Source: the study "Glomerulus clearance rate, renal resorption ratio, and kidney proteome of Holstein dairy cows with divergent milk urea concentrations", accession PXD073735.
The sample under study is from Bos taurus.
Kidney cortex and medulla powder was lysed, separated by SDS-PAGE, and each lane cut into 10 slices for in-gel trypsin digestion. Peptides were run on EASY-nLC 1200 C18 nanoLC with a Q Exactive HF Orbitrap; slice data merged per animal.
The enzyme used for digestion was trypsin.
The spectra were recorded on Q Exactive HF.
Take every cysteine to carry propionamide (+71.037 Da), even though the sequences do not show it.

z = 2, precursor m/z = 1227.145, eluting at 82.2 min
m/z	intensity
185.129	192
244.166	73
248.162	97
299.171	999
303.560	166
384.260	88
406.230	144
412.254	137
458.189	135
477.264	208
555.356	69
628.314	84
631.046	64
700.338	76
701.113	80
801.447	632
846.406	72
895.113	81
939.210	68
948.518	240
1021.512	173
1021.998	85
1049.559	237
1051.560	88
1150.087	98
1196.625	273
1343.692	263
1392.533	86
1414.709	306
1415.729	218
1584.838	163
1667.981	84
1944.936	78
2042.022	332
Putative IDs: {"ALNLPSSGEGLAFFTFPNIASATK": "almost certain, 99%"}
Molecular formula: C113H173N27O34 | Calculated mass: 2452.2638 Da | Explained intensity: 76% | Cleavages seen: 14 of 23 | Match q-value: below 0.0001 | Protein's organism: Bos taurus
Marked peaks: 185.129 = b2, 248.162 = y2, 299.171 = b3, 384.260 = a4, 406.230 = y4, 412.254 = b4, 458.189 = PSSGE internal, 477.264 = y5, 801.447 = y8, 948.518 = y9, 1021.512 = y20^2, 1049.559 = y10, 1196.625 = y11, 1343.692 = y12, 1414.709 = y13, 1584.838 = y15, 1944.936 = y19, 2042.022 = y20